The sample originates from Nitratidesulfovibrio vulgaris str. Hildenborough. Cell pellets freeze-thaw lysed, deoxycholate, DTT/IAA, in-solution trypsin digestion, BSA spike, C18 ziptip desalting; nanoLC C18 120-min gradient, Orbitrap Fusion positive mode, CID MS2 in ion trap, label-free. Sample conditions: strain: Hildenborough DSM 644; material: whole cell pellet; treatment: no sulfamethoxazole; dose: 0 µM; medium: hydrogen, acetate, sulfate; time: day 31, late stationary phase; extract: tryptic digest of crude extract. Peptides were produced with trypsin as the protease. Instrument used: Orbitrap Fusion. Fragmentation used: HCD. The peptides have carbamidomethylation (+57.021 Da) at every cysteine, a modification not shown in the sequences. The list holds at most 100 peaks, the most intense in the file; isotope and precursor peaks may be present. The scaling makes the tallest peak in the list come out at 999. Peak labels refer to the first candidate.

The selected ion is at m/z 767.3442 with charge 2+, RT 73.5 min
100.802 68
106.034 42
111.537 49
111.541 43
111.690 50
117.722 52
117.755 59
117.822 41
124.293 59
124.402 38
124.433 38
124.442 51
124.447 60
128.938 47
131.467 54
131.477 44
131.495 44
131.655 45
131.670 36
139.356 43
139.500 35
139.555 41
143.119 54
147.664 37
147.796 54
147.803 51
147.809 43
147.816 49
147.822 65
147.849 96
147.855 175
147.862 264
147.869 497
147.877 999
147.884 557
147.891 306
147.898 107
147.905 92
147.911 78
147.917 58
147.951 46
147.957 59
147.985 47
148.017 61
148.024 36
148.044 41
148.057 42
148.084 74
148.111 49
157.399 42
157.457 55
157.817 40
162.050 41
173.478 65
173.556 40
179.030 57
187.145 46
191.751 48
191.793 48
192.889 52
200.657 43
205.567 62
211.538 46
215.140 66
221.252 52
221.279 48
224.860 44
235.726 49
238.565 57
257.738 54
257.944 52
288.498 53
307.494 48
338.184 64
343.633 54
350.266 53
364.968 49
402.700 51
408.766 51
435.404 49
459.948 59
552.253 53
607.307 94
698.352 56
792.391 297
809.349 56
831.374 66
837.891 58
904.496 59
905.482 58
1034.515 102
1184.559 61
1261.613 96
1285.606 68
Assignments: y6 = 698.352, y10 = 1184.559, y11 +T = 1285.606
Match: TM[Oxidation]TEDEISSMVFK, probability 90%
Formula: C64H104N14O25S2
Matched intensity: 2%
Protein match: Transcriptional regulator, putative (DVU_3080, Q726M6)
Protein positions: 20-32
Precursor neutral mass: 1532.674 Da
Residues the ladder does not order: T1-M2, E4-I7, S8-K13